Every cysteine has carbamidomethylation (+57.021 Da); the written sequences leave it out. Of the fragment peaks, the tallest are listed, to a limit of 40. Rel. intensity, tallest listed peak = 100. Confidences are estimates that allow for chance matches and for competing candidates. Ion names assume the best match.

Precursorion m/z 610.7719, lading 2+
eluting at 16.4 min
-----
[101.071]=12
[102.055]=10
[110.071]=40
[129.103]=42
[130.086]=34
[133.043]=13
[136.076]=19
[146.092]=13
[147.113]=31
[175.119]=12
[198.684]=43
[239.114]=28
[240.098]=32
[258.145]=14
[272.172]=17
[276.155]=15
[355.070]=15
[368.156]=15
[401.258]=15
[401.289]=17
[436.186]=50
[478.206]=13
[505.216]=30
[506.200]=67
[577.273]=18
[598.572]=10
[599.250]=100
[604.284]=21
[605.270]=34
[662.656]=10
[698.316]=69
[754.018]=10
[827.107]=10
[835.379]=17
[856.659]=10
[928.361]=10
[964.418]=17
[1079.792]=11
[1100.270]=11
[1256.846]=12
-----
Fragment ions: y1 +K = 147.113 | y2 +E = 276.155 | y3 +C = 436.186 | y4 +Y = 599.250 | y5 +V = 698.316 | y6 +H = 835.379 | y7 +E = 964.418 | y1-H2O = 129.103 | y1-NH3 = 130.086 | y2-H2O = 258.145 | b2-H2O = 239.114 | b2-NH3 = 240.098 | b3-H2O = 368.156 | b4-H2O = 505.216 | b4-NH3 = 506.200 | b5-H2O = 604.284 | b5-NH3 = 605.270 | b7-NH3 = 928.361 | a1 = 101.071 | imm. E = 102.055 | imm. H = 110.071 | imm. C(cam) = 133.043 | imm. Y = 136.076
Leading candidate: QQEHVYCEK, 0.99
PTMs: only the fixed ones
Chemical formula: C51H77N15O18S
Monoisotopic mass: 1219.5292 Da
Error: +0.1 ppm
Explained intensity: 75%
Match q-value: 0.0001
Protein match: cGMP-dependent protein kinase 1 (cGK1, E7BBH9)
Position in protein: 764-772
Observed mass: 1219.529 Da
Residues whose order the peaks leave open: none

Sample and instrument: Material from Schistosoma mansoni was analysed. Sample details: material: esophageal fragment; time: adult, 45 days after mouse infection. Enzyme: trypsin.